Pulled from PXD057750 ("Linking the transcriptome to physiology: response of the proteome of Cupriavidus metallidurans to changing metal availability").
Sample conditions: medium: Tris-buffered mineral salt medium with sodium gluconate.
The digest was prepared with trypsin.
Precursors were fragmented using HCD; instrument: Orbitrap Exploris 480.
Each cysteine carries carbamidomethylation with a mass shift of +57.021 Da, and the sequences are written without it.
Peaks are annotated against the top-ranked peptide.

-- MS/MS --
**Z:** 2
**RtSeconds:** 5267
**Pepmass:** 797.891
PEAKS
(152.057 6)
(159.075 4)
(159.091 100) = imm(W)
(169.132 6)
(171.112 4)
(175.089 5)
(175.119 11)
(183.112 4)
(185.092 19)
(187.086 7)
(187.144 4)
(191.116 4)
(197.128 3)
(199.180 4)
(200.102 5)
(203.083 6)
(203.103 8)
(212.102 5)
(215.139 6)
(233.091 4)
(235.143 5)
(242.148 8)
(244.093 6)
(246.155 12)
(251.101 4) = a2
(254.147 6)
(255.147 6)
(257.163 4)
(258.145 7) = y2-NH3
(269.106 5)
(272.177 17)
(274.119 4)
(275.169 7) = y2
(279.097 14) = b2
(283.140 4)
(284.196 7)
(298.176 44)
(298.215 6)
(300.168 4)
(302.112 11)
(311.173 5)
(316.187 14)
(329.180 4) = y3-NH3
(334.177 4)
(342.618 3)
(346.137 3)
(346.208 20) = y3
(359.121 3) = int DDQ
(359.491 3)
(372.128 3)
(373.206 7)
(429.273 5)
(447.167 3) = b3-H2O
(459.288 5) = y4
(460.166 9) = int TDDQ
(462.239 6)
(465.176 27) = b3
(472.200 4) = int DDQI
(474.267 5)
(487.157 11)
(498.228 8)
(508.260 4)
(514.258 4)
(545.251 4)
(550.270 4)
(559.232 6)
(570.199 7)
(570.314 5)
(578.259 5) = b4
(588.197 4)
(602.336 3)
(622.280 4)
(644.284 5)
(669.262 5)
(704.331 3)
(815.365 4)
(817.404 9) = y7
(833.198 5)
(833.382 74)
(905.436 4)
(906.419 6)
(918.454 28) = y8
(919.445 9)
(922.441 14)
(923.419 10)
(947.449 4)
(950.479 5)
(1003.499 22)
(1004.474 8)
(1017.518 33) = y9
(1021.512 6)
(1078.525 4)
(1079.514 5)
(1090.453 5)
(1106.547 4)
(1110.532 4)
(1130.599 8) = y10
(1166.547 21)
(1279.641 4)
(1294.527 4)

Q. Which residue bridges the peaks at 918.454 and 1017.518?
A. A difference of 99.064 is observed; it matches valine (V), residue mass 99.068.

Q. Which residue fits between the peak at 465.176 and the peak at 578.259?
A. The spacing comes out at 113.083. That corresponds to leucine or isoleucine (L/I), residue mass 113.084.

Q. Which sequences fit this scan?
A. YDWIVTDDQIAQK
ID confidence: 99%

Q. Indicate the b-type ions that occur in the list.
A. b2, b3 and b4.

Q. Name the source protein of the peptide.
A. Periplasmic L-asparaginase II (ansB, Q1LN10), residues 338 to 350.

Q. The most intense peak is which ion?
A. The peak at m/z 159.091 belongs to imm(W), i.e. the immonium ion of tryptophan.